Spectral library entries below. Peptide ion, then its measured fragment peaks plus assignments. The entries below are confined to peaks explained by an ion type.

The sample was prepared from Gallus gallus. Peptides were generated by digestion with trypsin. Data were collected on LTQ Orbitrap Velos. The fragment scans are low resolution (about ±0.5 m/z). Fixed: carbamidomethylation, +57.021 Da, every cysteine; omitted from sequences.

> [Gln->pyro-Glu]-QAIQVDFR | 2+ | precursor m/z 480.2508
175.1	34	y1
268.0	134	a3
296.0	202	b3
322.1	215	y2
332.7	182	y5 2+
389.4	238	y6 2+
424.2	392	b4
425.1	28	b4 iso1
437.2	999	y3
438.2	87	y3 iso1
495.3	79	a5
506.3	22	b5-NH3
523.3	800	b5
524.4	90	b5 iso1
536.3	834	y4
537.4	94	y4 iso1
638.3	98	b6
664.4	250	y5
665.6	22	y5 iso1
785.3	35	b7
Reliability: 99%